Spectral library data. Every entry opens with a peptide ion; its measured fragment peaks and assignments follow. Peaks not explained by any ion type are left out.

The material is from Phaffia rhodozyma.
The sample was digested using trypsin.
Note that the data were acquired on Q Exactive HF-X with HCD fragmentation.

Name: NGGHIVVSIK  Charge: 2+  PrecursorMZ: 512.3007
110.072 34 imm(H)
129.102 76 y1-H2O
130.086 60 y1-NH3
147.113 100 y1
167.093 11 int. GH-CO
172.072 26 b2
173.128 11 int. SI-CO
195.088 10 int. GH
201.123 12 int. SI
212.066 9 b3-NH3
251.150 11 int. HI
260.197 21 y2
338.157 18 a4
347.228 38 y3
349.125 14 b4-NH3
366.152 46 b4
398.260 41 y7(2+)
426.767 22 y8(2+)
446.297 22 y4
451.240 14 a5
455.279 37 y9(2+)
462.206 10 b5-NH3
479.235 38 b5
503.788 72 prec-NH3(2+)
545.365 44 y5
561.276 9 b6-NH3
578.305 32 b6
658.449 47 y6
677.373 21 b7
746.394 29 b8-H2O
764.404 29 b8
795.512 16 y7
859.477 10 b9-H2O
Confidence in the match: secure

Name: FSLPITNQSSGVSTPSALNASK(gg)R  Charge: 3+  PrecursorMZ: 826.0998
120.081 11 imm(F)
175.119 24 y1
207.113 9 a2
217.097 10 b2-H2O
235.108 13 b2
272.161 7 int. SAL
330.181 16 b3-H2O
504.289 13 y3
520.778 8 y9-NH3(2+)
529.291 43 y9(2+)
575.325 14 y4
689.369 30 y5
802.456 18 y6
873.491 14 y7
884.449 9 b8-NH3
960.521 12 y8
1057.576 85 y9
1065.052 22 y20(2+)
1114.543 100 b11-H2O
1245.654 18 y11
Confidence in the match: secure